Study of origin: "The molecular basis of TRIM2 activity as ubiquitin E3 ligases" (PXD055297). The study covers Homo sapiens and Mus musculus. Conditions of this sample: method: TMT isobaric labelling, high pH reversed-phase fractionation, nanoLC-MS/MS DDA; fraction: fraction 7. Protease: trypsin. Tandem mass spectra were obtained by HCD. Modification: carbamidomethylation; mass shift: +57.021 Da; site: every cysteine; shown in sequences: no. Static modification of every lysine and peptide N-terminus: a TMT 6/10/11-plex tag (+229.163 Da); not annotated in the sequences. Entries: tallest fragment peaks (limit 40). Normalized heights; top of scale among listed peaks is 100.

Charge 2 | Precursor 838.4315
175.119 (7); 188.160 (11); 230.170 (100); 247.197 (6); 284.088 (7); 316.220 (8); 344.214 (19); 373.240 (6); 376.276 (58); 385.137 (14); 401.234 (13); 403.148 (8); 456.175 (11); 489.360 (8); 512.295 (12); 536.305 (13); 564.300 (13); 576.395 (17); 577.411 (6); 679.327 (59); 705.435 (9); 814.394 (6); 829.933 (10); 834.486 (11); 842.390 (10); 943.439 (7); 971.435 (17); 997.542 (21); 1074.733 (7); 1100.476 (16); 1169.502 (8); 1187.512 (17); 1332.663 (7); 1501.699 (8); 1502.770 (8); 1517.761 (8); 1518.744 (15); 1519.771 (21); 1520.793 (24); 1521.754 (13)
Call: NGYDYEESIK
Reliability: near certain, 99%
Also possible: none close
Modified residues: only the fixed ones
Molecular formula: C69[13C]8H116N14[15N]2O25
Calculated mass: 1674.8507 Da
Mass error: -1.3 ppm
Cleavages seen: 9 of 9
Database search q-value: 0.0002
Protein match: WD repeat and HMG-box DNA-binding protein 1 (Wdhd1, P59328)
Peak assignments: whole tag 230.170; b4 679.327; y1 376.276; y6 997.542; b1 344.214; y3 576.395; b6 971.435; b8 1187.512; b7 1100.476; b2 401.234; b3 564.300; a3 536.305; y5 834.486; b5 842.390; y4 705.435; y2 489.360; b8-H2O 1169.502; a1 316.220; y9 1332.663; a6 943.439; a2 373.240; a5 814.394